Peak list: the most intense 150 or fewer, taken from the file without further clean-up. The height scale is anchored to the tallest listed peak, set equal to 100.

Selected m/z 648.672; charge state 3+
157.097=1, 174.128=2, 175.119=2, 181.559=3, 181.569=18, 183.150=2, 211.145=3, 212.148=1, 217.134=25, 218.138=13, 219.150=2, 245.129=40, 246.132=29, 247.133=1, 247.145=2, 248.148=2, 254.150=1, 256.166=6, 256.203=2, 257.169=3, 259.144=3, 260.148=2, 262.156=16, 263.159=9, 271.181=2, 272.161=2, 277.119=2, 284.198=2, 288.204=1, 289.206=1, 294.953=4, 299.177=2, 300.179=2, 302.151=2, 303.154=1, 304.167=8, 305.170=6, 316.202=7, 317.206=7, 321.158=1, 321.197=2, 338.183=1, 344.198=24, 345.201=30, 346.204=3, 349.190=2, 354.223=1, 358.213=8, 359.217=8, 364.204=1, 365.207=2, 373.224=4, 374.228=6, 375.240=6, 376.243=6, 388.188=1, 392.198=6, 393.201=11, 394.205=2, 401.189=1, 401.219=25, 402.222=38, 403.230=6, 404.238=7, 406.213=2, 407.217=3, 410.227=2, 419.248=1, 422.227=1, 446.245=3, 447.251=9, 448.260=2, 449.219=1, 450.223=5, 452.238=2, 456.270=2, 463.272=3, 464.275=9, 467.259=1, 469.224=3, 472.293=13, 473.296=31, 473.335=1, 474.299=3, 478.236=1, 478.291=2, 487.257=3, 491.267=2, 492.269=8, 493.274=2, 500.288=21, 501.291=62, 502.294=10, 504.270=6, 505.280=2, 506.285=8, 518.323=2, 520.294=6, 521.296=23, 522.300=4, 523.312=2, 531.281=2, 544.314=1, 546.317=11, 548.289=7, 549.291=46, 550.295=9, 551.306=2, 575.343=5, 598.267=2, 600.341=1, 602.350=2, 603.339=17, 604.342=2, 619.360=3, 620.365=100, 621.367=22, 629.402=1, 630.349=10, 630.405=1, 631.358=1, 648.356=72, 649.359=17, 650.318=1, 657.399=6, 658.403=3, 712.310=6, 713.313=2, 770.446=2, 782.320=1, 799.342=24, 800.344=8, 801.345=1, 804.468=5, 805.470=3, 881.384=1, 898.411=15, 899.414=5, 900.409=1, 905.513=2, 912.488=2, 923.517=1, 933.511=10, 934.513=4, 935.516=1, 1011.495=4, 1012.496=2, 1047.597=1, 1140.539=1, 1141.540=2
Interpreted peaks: {"175.119": "y1 +R", "338.183": "y2 +Y", "469.224": "y3 +M", "598.267": "y4 +E", "712.310": "y5 +N", "799.342": "y6 +S", "898.411": "y7 +V", "1011.495": "y8 +I", "1140.539": "y9 +E", "284.198": "b2 +K(ac)L", "544.314": "b4 +YP", "657.399": "b5 +L", "804.468": "b6 +F", "933.511": "b7 +E", "467.259": "b7^2", "321.158": "y2-NH3", "782.320": "y6-NH3", "881.384": "y7-NH3", "256.203": "a2", "629.402": "a5", "905.513": "a7", "658.403": "b5+i", "713.313": "y5+i", "800.344": "y6+i", "801.345": "y6+2i", "805.470": "b6+i", "899.414": "y7+i", "934.513": "b7+i", "935.516": "b7+2i", "1012.496": "y8+i", "1141.540": "y9+i"}
Sequence: K(ac)LYPLFEIVSNEMYR (confidence 0.90)
Modifications: acetylation on K1 | Elemental formula: C91H138N20O25S | Bonds covered: 12 of 14 | Taxon: Saccharomyces cerevisiae | Measured neutral mass: 1942.994 Da

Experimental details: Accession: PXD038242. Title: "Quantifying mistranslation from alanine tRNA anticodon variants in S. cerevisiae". The sample under study is from Saccharomyces cerevisiae. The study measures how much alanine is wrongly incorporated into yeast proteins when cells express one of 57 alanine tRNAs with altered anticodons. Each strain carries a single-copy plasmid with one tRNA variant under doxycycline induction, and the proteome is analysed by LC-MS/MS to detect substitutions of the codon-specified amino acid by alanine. Sample conditions: material: cells; medium: medium lacking leucine and uracil. The protease used was trypsin. Which instrument and fragmentation? Orbitrap Eclipse and HCD.